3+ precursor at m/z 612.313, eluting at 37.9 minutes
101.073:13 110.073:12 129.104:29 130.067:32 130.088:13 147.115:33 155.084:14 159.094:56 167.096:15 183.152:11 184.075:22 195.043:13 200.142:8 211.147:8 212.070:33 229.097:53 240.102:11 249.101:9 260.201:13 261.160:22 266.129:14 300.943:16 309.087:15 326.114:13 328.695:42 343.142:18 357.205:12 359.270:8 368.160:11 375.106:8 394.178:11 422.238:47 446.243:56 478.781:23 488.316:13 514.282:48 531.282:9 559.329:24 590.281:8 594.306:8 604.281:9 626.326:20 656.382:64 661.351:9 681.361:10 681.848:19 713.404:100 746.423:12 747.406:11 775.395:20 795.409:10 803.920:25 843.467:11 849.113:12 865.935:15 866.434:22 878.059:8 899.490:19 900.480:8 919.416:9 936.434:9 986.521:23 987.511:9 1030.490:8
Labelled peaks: 101.073 [Q immonium], 110.073 [H immonium], 129.104 [y1-H2O], 130.088 [y1-NH3], 147.115 [y1], 155.084 [internal GP], 159.094 [W immonium], 183.152 [internal PL-CO], 211.147 [internal PL], 212.070 [b2-NH3], 229.097 [b2], 261.160 [y2], 266.129 [internal QH], 326.114 [b3-NH3], 328.695 [y6^2], 343.142 [b3], 357.205 [y7^2], 446.243 [y4], 559.329 [y5], 590.281 [b10^2], 626.326 [y11^2], 656.382 [y6], 681.848 [y12-NH3^2], 713.404 [y7], 795.409 [y14-NH3^2], 803.920 [y14^2], 899.490 [y8], 919.416 [b8-NH3], 936.434 [b8], 986.521 [y9]
Putative peptide: NNNIQHQSWGPLGQNK [high, 99%]
Calculated mass: 1833.8870 Da
Share of listed intensity explained: 61%
Bond coverage: 11 of 15
Protein: Aldo/keto reductase (ytbE, A0A1D2LK16)
Protein's organism: Brochothrix thermosphacta
Order taken from the database: I4-Q5, H6-Q7, G13-Q14

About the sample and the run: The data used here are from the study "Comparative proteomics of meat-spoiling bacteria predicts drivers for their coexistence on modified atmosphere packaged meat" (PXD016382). Sample details: material: bacterial cells; medium: meat simulation medium; time: exponential growth phase. Cleavage enzyme: trypsin. Fragment spectra were generated by HCD and measured on Q Exactive HF-X.